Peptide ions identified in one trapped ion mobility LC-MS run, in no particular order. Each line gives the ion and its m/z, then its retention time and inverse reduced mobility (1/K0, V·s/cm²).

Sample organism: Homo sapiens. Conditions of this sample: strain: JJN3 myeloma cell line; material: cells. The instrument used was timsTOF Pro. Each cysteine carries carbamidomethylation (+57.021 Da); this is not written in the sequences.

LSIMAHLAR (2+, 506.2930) RT 54.9 min; 1/K0 = 0.862
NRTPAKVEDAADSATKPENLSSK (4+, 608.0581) RT 41.5 min; 1/K0 = 0.886
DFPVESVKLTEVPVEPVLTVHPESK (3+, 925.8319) RT 96.2 min; 1/K0 = 1.065
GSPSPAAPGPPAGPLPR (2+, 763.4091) RT 58.0 min; 1/K0 = 0.981
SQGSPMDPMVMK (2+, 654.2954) RT 59.5 min; 1/K0 = 0.920
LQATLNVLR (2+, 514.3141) RT 65.7 min; 1/K0 = 0.837
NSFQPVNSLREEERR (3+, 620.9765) RT 47.8 min; 1/K0 = 0.854
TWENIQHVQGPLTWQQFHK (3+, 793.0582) RT 82.1 min; 1/K0 = 1.004
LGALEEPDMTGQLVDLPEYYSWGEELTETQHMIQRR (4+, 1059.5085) RT 109.4 min; 1/K0 = 1.114
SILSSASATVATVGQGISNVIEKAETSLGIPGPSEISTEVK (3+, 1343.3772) RT 118.9 min; 1/K0 = 1.417
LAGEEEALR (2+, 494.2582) RT 41.1 min; 1/K0 = 0.801
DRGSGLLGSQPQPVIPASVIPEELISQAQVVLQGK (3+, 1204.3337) RT 117.2 min; 1/K0 = 1.165
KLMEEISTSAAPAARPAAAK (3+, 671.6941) RT 50.2 min; 1/K0 = 0.846
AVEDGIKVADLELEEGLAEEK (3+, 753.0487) RT 94.4 min; 1/K0 = 0.941
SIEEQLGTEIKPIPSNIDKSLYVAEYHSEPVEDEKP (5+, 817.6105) RT 93.2 min; 1/K0 = 1.044
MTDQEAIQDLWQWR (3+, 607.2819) RT 103.2 min; 1/K0 = 0.862
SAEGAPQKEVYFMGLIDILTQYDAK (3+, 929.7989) RT 112.6 min; 1/K0 = 1.123
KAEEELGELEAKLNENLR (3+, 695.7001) RT 83.8 min; 1/K0 = 0.933
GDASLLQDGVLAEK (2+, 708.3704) RT 75.5 min; 1/K0 = 0.954
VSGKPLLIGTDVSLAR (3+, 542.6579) RT 73.0 min; 1/K0 = 0.884
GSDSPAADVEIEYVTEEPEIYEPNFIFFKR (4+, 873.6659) RT 109.1 min; 1/K0 = 1.043
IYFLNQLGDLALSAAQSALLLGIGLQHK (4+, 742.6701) RT 119.0 min; 1/K0 = 1.003
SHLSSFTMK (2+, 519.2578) RT 38.9 min; 1/K0 = 0.844
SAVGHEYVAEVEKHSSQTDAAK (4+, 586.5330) RT 45.6 min; 1/K0 = 0.839
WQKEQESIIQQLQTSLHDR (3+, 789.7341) RT 86.5 min; 1/K0 = 0.987
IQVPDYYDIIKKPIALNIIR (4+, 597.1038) RT 101.7 min; 1/K0 = 0.910
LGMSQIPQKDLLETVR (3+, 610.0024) RT 80.3 min; 1/K0 = 0.837
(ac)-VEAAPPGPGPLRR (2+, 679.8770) RT 60.1 min; 1/K0 = 0.952
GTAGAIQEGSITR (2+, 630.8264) RT 42.2 min; 1/K0 = 0.904
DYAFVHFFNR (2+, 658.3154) RT 52.1 min; 1/K0 = 0.929
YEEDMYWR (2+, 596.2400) RT 63.8 min; 1/K0 = 0.885
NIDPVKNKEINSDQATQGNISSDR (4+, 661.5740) RT 48.0 min; 1/K0 = 0.880
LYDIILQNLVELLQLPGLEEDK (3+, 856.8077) RT 119.1 min; 1/K0 = 1.033
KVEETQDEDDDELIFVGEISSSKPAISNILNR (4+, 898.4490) RT 101.0 min; 1/K0 = 1.059
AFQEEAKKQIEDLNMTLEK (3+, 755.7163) RT 80.8 min; 1/K0 = 0.922
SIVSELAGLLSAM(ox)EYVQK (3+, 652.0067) RT 112.9 min; 1/K0 = 0.932
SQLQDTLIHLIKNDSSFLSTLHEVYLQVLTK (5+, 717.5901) RT 118.7 min; 1/K0 = 0.936
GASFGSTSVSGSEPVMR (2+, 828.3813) RT 60.4 min; 1/K0 = 1.035
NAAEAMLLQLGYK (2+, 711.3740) RT 94.1 min; 1/K0 = 0.967
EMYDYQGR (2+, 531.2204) RT 40.7 min; 1/K0 = 0.827
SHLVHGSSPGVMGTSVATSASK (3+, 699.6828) RT 43.3 min; 1/K0 = 0.880
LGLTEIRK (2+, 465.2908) RT 42.1 min; 1/K0 = 0.816
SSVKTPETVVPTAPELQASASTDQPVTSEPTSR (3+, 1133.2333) RT 75.9 min; 1/K0 = 1.075
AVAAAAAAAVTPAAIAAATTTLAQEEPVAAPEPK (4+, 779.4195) RT 106.7 min; 1/K0 = 1.043
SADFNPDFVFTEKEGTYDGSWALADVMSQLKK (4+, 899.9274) RT 108.5 min; 1/K0 = 1.101
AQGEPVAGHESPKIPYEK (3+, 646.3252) RT 45.5 min; 1/K0 = 0.873
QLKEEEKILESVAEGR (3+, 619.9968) RT 72.0 min; 1/K0 = 0.892
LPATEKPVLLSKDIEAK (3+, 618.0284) RT 59.1 min; 1/K0 = 0.902
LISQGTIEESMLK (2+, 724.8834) RT 76.7 min; 1/K0 = 1.000
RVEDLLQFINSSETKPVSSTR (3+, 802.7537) RT 88.3 min; 1/K0 = 0.985
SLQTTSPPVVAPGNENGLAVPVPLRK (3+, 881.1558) RT 85.6 min; 1/K0 = 0.962
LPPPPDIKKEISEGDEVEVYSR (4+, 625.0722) RT 79.8 min; 1/K0 = 0.834
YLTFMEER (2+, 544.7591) RT 68.1 min; 1/K0 = 0.873
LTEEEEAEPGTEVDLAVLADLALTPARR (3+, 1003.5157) RT 109.1 min; 1/K0 = 1.177
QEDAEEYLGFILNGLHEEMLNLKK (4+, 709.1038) RT 113.7 min; 1/K0 = 0.920
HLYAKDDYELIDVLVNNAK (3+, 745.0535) RT 93.9 min; 1/K0 = 0.995
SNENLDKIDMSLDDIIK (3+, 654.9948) RT 94.2 min; 1/K0 = 0.837
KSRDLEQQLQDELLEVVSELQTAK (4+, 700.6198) RT 114.4 min; 1/K0 = 0.911
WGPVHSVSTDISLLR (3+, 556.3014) RT 85.3 min; 1/K0 = 0.790
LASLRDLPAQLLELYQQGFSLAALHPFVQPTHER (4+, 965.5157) RT 115.7 min; 1/K0 = 1.112
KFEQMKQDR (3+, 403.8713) RT 11.3 min; 1/K0 = 0.741
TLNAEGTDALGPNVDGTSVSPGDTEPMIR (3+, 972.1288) RT 86.8 min; 1/K0 = 1.018
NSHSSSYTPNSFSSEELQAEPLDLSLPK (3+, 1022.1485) RT 93.2 min; 1/K0 = 1.057
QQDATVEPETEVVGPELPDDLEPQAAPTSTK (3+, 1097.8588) RT 91.8 min; 1/K0 = 1.068
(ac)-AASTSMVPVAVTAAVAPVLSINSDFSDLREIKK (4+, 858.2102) RT 112.9 min; 1/K0 = 1.055
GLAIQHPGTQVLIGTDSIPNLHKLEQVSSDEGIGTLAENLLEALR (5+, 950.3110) RT 113.6 min; 1/K0 = 1.108
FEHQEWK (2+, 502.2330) RT 32.5 min; 1/K0 = 0.816
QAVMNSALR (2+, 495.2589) RT 39.4 min; 1/K0 = 0.813
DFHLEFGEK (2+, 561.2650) RT 67.7 min; 1/K0 = 0.864